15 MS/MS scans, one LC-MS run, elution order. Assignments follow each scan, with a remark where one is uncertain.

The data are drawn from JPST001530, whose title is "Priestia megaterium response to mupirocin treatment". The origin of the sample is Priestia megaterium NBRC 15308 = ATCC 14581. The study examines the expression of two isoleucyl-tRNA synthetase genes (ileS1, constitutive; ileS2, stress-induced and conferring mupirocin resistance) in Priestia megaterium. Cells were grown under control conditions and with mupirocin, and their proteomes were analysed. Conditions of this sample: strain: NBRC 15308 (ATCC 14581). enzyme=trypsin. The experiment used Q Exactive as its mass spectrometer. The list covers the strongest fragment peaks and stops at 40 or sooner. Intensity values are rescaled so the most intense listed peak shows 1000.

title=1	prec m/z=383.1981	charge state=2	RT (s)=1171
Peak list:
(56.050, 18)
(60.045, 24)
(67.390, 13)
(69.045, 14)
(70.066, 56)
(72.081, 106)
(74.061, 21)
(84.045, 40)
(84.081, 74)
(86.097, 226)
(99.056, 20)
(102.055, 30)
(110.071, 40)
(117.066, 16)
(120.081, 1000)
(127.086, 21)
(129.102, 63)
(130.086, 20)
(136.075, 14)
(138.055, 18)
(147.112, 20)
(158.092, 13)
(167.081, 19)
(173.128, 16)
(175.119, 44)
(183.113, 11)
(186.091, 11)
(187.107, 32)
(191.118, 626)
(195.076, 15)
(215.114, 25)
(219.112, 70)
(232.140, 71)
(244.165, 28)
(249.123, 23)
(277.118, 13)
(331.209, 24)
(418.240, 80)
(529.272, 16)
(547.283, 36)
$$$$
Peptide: AFESVGR (confidence 99%)
Elemental formula: C33H52N10O11
Mass error: -0.1 ppm
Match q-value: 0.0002
Species: Priestia megaterium
Observed mass: 764.382 Da
Stretches of unproven order: A1-F2
Ion assignments: 60.05 immonium S; 72.08 immonium V; 84.05 immonium E-H2O; 102.06 immonium E; 120.08 immonium F; 158.09 y1-NH3; 175.12 y1; 187.11 internal-SV; 191.12 a2; 215.11 y2-NH3; 219.11 b2; 232.14 y2; 249.12 internal-FE-CO; 277.12 internal-FE; 331.21 y3; 418.24 y4; 529.27 y5-H2O; 547.28 y5

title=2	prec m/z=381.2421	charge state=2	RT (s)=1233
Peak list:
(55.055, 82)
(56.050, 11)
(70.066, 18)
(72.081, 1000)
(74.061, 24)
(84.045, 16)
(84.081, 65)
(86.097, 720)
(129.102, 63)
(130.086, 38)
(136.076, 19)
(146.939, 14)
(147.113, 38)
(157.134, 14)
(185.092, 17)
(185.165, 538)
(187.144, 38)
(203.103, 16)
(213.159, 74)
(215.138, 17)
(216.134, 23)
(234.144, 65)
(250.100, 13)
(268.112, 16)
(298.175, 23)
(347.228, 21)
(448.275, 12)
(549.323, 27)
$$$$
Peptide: VLTTLSK (confidence 99%)
Elemental formula: C34H64N8O11
Mass error: +0.3 ppm
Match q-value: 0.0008
Species: Priestia megaterium
Observed mass: 760.470 Da
Stretches of unproven order: V1-L2
Ion assignments: 72.08 immonium V; 74.06 immonium T; 84.08 immonium K-NH3; 86.10 immonium L/I; 129.10 y1-H2O; 130.09 y1-NH3; 147.11 y1; 185.09 internal-TT-H2O; 185.17 a2; 187.14 internal-LT-CO; 203.10 internal-TT; 213.16 b2; 215.14 internal-LT; 216.13 y2-H2O; 234.14 y2; 347.23 y3; 448.28 y4; 549.32 y5

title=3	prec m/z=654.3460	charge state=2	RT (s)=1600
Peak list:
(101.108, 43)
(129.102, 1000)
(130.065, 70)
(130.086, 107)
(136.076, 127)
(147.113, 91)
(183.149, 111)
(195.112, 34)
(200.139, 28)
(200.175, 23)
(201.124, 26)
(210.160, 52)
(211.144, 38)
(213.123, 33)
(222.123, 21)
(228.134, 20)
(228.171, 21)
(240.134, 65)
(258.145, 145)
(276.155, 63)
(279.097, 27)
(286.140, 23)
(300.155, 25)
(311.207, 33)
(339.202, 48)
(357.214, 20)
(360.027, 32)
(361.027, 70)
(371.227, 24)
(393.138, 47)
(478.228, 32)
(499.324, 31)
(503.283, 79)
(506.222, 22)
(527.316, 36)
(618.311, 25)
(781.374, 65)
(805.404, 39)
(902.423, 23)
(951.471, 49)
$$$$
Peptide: KVEGIYDNIEK (confidence 99%)
Elemental formula: C58H94N14O20
Mass error: +0.4 ppm
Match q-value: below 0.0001
Species: Priestia megaterium
Observed mass: 1306.677 Da
Stretches of unproven order: K1-V2, G4-I5, N8-I9
Ion assignments: 101.11 a1; 129.10 y1-H2O; 130.09 y1-NH3; 136.08 immonium Y; 147.11 y1; 200.18 a2; 210.16 b2-H2O; 211.14 b2-NH3; 228.17 b2; 258.15 y2-H2O; 276.16 y2; 286.14 internal-VEG; 300.16 internal-EGI; 339.20 b3-H2O; 357.21 b3; 371.23 y3-H2O; 393.14 internal-YDN; 499.32 a5; 503.28 y4; 506.22 internal-IYDN; 527.32 b5; 618.31 y5; 781.37 y6; 805.40 b7; 902.42 b8-NH3; 951.47 y8

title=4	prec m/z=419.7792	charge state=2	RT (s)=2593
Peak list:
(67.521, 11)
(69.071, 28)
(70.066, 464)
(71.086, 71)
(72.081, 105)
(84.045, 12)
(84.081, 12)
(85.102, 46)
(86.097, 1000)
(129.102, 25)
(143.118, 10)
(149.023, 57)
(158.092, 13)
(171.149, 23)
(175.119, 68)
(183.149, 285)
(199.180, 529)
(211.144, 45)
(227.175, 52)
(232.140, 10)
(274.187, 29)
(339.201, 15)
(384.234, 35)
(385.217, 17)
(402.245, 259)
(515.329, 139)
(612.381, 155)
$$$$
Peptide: LIPIQVR (confidence 99%)
Elemental formula: C39H71N11O9
Mass error: +0.3 ppm
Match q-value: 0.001
Species: Priestia megaterium
Observed mass: 837.544 Da
Stretches of unproven order: none
Ion assignments: 70.07 immonium P; 72.08 immonium V; 84.05 immonium Q-NH3; 86.10 immonium L/I; 158.09 y1-NH3; 175.12 y1; 183.15 internal-IP-CO; 199.18 a2; 211.14 internal-IP; 227.18 b2; 274.19 y2; 339.20 internal-PIQ; 384.23 y3-H2O; 385.22 y3-NH3; 402.25 y3; 515.33 y4; 612.38 y5

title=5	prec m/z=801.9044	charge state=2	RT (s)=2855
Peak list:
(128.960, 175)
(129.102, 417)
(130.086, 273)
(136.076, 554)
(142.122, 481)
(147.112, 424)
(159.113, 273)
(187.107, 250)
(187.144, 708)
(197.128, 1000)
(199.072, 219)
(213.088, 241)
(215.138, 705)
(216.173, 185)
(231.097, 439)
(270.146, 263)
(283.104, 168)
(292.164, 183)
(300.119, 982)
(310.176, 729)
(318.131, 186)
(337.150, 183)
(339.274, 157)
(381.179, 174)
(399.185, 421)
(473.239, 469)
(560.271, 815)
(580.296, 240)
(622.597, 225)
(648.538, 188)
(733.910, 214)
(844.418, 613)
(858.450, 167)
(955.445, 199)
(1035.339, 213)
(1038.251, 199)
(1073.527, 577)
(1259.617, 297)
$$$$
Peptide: LTESVTQGNLSYYK (confidence 99%)
Elemental formula: C71H111N17O25
Mass error: +0.3 ppm
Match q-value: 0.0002
Species: Priestia megaterium
Observed mass: 1601.794 Da
Stretches of unproven order: L1-T2, S4-V5, T6-Q7, G8-L10
Ion assignments: 129.10 y1-H2O; 130.09 y1-NH3; 136.08 immonium Y; 147.11 y1; 159.11 internal-SV-CO; 187.11 internal-SV; 187.14 a2; 197.13 b2-H2O; 213.09 internal-TE-H2O; 215.14 b2; 231.10 internal-TE; 292.16 y2-H2O; 300.12 internal-TES-H2O; 310.18 y2; 318.13 internal-TES; 473.24 y3; 560.27 y4; 844.42 y7; 955.45 y8-NH3; 1073.53 y9; 1259.62 y11

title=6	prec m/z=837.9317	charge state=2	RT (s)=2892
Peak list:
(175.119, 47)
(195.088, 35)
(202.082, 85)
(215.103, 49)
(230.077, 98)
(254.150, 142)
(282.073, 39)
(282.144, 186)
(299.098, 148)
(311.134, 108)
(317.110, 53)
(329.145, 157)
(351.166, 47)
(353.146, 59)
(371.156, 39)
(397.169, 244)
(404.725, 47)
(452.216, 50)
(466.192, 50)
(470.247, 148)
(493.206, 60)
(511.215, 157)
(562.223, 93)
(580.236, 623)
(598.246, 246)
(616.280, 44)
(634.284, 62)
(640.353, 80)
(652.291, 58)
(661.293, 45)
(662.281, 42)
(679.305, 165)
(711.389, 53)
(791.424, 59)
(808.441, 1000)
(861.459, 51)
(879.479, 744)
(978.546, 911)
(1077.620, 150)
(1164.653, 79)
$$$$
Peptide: (-17.03)-QAVDNSVVAPAGIGHTR (confidence 99%)
Elemental formula: C71H115N23O24
Mass error: +0.2 ppm
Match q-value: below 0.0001
Species: Priestia megaterium
Observed mass: 1673.849 Da
Stretches of unproven order: Q1-V3, G12-I13, G14-T16
Ion assignments: 175.12 y1; 195.09 internal-GH; 202.08 internal-NS; 215.10 internal-VD; 230.08 internal-DN; 254.15 a3; 282.14 b3; 299.10 internal-DNS-H2O; 317.11 internal-DNS; 329.15 internal-VDN; 397.17 b4; 404.73 y8++; 470.25 y4; 493.21 b5-H2O; 511.22 b5; 580.24 b6-H2O; 598.25 b6; 640.35 y6; 679.31 b7-H2O; 711.39 y7; 791.42 y8-NH3; 808.44 y8; 879.48 y9; 978.55 y10; 1077.62 y11; 1164.65 y12

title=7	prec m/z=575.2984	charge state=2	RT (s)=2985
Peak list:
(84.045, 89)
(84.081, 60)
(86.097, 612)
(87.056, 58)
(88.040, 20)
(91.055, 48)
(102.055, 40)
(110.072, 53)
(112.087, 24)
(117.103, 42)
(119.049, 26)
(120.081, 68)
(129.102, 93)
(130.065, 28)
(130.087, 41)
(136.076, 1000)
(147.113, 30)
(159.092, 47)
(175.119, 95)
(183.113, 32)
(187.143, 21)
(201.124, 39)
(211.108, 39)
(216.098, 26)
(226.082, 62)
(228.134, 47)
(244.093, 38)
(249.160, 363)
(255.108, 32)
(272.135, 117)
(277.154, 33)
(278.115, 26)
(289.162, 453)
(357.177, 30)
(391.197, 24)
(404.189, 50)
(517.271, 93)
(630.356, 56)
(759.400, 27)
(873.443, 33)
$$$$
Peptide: LYNELLDNR (confidence 99%)
Elemental formula: C50H80N14O17
Mass error: -0.3 ppm
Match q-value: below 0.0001
Species: Priestia megaterium
Observed mass: 1148.582 Da
Stretches of unproven order: L1-Y2
Ion assignments: 84.05 immonium E-H2O; 86.10 immonium L/I; 87.06 immonium N; 88.04 immonium D; 102.06 immonium E; 112.09 immonium R-NH3; 136.08 immonium Y; 175.12 y1; 216.10 internal-NE-CO; 226.08 internal-NE-H2O; 244.09 internal-NE; 249.16 a2; 272.14 y2-NH3; 277.15 b2; 278.12 internal-YN; 289.16 y2; 357.18 internal-NEL; 391.20 b3; 404.19 y3; 517.27 y4; 630.36 y5; 759.40 y6; 873.44 y7

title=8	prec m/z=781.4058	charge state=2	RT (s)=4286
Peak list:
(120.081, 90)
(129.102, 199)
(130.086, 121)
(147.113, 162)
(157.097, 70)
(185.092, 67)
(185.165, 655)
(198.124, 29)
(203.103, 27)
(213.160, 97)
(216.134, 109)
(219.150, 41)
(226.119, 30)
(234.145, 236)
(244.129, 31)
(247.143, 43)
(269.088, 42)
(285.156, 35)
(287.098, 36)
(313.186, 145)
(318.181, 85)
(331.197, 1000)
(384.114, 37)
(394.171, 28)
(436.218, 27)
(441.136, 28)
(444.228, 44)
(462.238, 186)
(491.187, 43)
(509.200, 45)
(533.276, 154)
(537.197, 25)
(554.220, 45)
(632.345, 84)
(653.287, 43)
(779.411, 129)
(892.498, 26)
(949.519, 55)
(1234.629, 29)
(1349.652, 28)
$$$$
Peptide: VIDGNNGLFVAMPSK (confidence 99%)
Elemental formula: C69H112N18O21S
Mass error: +0.0 ppm
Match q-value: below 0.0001
Species: Priestia megaterium
Observed mass: 1560.797 Da
Stretches of unproven order: V1-I2, G4-N6
Ion assignments: 120.08 immonium F; 129.10 y1-H2O; 130.09 y1-NH3; 147.11 y1; 157.10 internal-PS-CO; 185.09 internal-PS; 185.17 a2; 213.16 b2; 216.13 y2-H2O; 219.15 internal-FV-CO; 234.15 y2; 247.14 internal-FV; 285.16 internal-NGL; 287.10 internal-DGN; 313.19 y3-H2O; 318.18 internal-GLF; 331.20 y3; 444.23 y4-H2O; 462.24 y4; 533.28 y5; 632.35 y6; 653.29 b7-NH3; 779.41 y7; 892.50 y8; 949.52 y9; 1234.63 y12; 1349.65 y13

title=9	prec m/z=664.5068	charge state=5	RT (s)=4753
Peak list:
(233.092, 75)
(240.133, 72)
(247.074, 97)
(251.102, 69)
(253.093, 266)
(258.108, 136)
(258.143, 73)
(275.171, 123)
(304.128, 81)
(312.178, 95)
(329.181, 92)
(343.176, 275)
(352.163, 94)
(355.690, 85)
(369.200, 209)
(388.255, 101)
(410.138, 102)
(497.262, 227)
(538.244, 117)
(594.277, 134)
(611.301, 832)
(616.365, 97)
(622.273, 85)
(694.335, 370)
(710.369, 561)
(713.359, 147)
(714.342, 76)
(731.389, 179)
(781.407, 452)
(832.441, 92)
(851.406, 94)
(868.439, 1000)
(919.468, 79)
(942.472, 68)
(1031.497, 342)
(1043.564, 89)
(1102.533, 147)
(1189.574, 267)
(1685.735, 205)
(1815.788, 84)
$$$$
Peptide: AEGVWVHDPENNKYMDMLSAYSAVNQGHR (confidence 90%)
Elemental formula: C143H212N42O46S2
Mass error: -0.2 ppm
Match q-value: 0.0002
Species: Priestia megaterium
Observed mass: 3317.498 Da
Stretches of unproven order: A1-G3, V4-L18, H28-R29
Ion assignments: 233.09 internal-YS-H2O; 240.13 internal-SAV-H2O; 247.07 internal-MD; 251.10 internal-YS; 253.09 internal-HD; 258.11 b3; 258.14 internal-SAV; 312.18 y2; 343.18 internal-GVW; 352.16 internal-VHD; 355.69 y6++; 369.20 y3; 410.14 internal-YMD; 497.26 y4; 538.24 internal-WVHD; 594.28 y5-NH3; 611.30 y5; 710.37 y6; 781.41 y7; 851.41 y8-NH3; 868.44 y8; 1031.50 y9; 1102.53 y10; 1189.57 y11
Likely interfering peptide: FPALNTSIDDSTDEVIQK (3+, m/z 665.00): 275.17 y2; 388.26 y3; 616.37 y5; 731.39 y6; 832.44 y7; 919.47 y8

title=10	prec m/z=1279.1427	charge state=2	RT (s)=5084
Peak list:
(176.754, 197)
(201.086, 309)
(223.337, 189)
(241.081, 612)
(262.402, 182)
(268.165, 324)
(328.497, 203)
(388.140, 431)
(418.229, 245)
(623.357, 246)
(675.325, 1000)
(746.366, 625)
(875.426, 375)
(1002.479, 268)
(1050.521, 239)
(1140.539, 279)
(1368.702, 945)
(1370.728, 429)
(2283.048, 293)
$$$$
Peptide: AIEEEFGVTAAAPVAVAGGAAGEAAAEK (confidence 60%)
Observed mass: 2556.271 Da
Ion assignments: 201.09 internal-EA; 268.17 internal-APV; 418.23 y4; 675.33 y7; 746.37 y8; 875.43 b8; 1002.48 y12; 1368.70 y16

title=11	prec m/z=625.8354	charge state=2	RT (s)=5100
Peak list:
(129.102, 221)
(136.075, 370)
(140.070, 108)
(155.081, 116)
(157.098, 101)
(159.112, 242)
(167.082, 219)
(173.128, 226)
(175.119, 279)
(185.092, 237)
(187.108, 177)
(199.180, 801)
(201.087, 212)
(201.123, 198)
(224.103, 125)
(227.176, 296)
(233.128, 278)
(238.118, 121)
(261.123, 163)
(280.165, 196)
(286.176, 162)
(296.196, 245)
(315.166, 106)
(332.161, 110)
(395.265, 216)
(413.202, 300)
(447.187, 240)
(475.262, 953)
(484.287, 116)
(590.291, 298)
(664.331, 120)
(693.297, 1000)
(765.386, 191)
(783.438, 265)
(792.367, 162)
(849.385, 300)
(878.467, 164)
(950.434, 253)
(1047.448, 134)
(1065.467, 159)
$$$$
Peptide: ATSILTSMLEGK (confidence 90%)
Elemental formula: C53H95N13O19S
Mass error: -2.0 ppm
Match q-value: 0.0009
Species: Priestia megaterium
Observed mass: 1249.656 Da
Stretches of unproven order: A1-I4, S7-K12
Ion assignments: 129.10 y1-H2O; 155.08 b2-H2O; 187.11 y2-NH3; 315.17 y3-H2O; 664.33 y6; 765.39 y7; 878.47 y8
Likely interfering peptide: LISVVPSIDTGVCDAQTR (3+, m/z 625.33): 175.12 y1; 227.18 b2; 475.26 y4; 590.29 y5; 693.30 y6; 792.37 y7; 849.39 y8; 950.43 y9; 1065.47 y10

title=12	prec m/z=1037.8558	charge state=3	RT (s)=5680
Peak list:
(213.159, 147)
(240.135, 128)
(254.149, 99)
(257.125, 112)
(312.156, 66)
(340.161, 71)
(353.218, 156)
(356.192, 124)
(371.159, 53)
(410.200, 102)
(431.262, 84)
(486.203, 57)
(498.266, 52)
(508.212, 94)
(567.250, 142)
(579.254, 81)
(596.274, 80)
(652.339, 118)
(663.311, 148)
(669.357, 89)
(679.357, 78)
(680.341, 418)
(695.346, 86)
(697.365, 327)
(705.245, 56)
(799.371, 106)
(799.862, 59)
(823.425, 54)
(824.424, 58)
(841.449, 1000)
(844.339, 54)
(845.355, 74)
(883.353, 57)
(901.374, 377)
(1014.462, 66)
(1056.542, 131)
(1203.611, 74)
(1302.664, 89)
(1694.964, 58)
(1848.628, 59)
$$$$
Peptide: AGAGVNNIPVDACTEQGIVVFNTPGANANAVK (confidence 90%)
Elemental formula: C133H215N39O45S
Mass error: +0.0 ppm
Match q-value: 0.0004
Species: Priestia megaterium
Observed mass: 3110.546 Da
Stretches of unproven order: A1-G4, N6-I8, P9-V20, N22-T23, P24-A28, N29-K32
Ion assignments: 213.16 internal-IV; 257.13 b4; 312.16 internal-PVD; 340.16 internal-PGAN; 356.19 b5; 431.26 y4; 486.20 internal-PVDAC; 567.25 b7-NH3; 679.36 b8-H2O; 680.34 b8-NH3; 697.37 b8; 824.42 y9-NH3; 841.45 y9; 1056.54 y11; 1203.61 y12

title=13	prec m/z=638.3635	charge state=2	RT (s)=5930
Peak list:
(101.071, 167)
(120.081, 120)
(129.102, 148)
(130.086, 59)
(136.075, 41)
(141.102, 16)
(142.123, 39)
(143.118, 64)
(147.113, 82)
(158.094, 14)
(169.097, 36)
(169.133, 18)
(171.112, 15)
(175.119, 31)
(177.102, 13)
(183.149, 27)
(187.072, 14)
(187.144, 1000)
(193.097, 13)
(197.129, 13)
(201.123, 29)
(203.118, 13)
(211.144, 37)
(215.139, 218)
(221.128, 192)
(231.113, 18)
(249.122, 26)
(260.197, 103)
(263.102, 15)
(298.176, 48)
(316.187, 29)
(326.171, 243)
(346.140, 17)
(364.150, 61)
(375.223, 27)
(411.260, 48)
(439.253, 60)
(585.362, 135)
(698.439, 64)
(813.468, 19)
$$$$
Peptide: TLTFDLPLDIK (confidence 99%)
Elemental formula: C60H98N12O18
Mass error: +0.2 ppm
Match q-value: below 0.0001
Species: Priestia megaterium
Observed mass: 1274.712 Da
Stretches of unproven order: T1-L2, P7-L8
Ion assignments: 120.08 immonium F; 129.10 y1-H2O; 130.09 y1-NH3; 147.11 y1; 183.15 internal-LP-CO; 187.14 a2; 197.13 b2-H2O; 211.14 internal-LP; 215.14 b2; 221.13 internal-TF-CO; 231.11 internal-TF-H2O; 249.12 internal-TF; 260.20 y2; 263.10 internal-FD; 298.18 b3-H2O; 316.19 b3; 326.17 internal-DLP; 346.14 internal-TFD-H2O; 364.15 internal-TFD; 375.22 y3; 439.25 internal-DLPL; 585.36 y5; 698.44 y6; 813.47 y7

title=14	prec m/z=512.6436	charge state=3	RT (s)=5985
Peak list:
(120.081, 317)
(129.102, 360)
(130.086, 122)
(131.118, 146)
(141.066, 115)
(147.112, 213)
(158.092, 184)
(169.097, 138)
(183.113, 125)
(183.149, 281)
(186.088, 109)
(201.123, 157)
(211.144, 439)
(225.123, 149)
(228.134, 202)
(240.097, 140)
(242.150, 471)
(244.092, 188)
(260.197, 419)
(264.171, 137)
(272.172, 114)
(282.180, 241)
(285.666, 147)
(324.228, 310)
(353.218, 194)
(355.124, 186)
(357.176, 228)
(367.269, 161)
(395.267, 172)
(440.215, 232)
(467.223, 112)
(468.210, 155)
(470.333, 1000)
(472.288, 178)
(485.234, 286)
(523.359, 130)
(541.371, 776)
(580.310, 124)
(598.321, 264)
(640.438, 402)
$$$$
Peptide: IQQDILNAVAPLLK (confidence 99%)
Elemental formula: C70H122N18O20
Mass error: +0.5 ppm
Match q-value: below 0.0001
Species: Priestia megaterium
Observed mass: 1534.909 Da
Stretches of unproven order: I1-Q2, Q3-D4, L6-A8, P11-L12
Ion assignments: 129.10 y1-H2O; 130.09 y1-NH3; 147.11 y1; 158.09 internal-NA-CO; 169.10 internal-AP; 183.15 internal-PL-CO; 186.09 internal-NA; 211.14 internal-PL; 225.12 b2-NH3; 228.13 internal-LN; 242.15 b2; 244.09 internal-QD; 260.20 y2; 282.18 internal-APL; 324.23 internal-PLL; 357.18 internal-QDI; 395.27 internal-APLL; 467.22 b4-H2O; 468.21 b4-NH3; 470.33 y4; 485.23 b4; 541.37 y5; 580.31 b5-H2O; 598.32 b5; 640.44 y6

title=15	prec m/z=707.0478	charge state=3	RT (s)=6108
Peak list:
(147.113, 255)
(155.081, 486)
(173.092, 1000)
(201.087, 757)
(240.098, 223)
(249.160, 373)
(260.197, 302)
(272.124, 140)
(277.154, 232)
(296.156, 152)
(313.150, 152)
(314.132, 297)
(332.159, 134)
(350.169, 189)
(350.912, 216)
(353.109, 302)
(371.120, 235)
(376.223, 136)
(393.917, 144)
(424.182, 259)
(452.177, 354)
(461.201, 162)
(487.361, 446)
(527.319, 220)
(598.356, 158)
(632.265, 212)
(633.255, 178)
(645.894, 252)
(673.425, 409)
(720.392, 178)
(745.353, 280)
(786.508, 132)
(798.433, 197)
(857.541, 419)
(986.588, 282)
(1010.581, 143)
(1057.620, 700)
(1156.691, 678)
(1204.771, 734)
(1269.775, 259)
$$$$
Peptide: AEQGDSVYIVAEALADKVLK (confidence 99%)
Elemental formula: C94H155N23O32
Mass error: +0.3 ppm
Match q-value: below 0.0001
Species: Priestia megaterium
Observed mass: 2118.122 Da
Stretches of unproven order: A1-E2, Q3-Y8, A15-D16, K17-V18
Ion assignments: 147.11 y1; 173.09 a2; 201.09 b2; 249.16 internal-YI-CO; 260.20 y2; 272.12 internal-AEA; 277.15 internal-YI; 332.16 internal-SVY-H2O; 350.17 internal-SVY; 376.22 internal-VYI; 487.36 y4; 673.43 y6; 786.51 y7; 857.54 y8; 986.59 y9; 1057.62 y10; 1156.69 y11; 1269.78 y12